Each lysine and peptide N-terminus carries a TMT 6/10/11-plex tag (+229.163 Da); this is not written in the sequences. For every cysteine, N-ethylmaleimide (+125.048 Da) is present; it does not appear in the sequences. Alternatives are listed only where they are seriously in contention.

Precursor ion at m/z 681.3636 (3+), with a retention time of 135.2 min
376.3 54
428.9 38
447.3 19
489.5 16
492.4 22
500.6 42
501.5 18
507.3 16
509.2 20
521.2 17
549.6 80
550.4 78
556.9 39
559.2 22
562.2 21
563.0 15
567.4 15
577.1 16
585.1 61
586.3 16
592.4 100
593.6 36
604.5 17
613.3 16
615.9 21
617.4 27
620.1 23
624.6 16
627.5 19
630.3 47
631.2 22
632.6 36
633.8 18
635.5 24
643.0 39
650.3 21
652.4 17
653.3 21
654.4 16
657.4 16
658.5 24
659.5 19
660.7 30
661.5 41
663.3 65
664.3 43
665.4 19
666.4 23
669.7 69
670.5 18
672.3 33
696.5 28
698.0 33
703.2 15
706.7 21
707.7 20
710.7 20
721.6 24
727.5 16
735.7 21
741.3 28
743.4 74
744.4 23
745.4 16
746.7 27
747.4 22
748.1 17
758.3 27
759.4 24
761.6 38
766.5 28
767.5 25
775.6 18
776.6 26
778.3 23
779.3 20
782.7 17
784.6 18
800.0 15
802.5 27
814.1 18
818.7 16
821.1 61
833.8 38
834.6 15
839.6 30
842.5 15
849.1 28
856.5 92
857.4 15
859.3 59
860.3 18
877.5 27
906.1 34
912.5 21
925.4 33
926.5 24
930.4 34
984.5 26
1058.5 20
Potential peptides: {"WDVLIQQATQCLNR": 0.99}
Theoretical neutral mass: 2041.0618 Da
Error: +3.5 ppm
Backbone bonds with an ion: 9 of 13
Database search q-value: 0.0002
From protein: Heterogeneous nuclear ribonucleoprotein U-like protein 1 (Hnrnpul1, Q8VDM6)
Position in protein: 478-491
Taxon: Mus musculus
Neutral mass: 2041.069 Da
Labelled peaks: b8(2+) at 592.4 | b5 at 856.5 | b4 at 743.4 | b11(2+) at 821.1 | y6 at 859.3 | y4 or b3 at 630.3 | b9(2+) at 643.0 | b7(2+) at 556.9 | y7 at 930.4 | b10-H2O(2+) or y11-H2O(2+) at 698.0 | y5-NH3 at 741.3 | y5 at 758.3 | b12(2+) at 877.5 | b6 at 984.5 | b4+i at 744.4 | y10(2+) at 650.3 | y8 at 1058.5 | y6+i at 860.3 | y13(2+) at 814.1 | b5+i at 857.4

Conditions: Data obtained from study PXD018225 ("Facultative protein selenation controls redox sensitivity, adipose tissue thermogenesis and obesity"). The biological source of the sample is Mus musculus. The proteins underwent trypsin digestion. Fragmentation was carried out by CID, with LTQ Orbitrap Velos as the instrument. Fragments were measured at unit resolution, so match them within 0.5 m/z.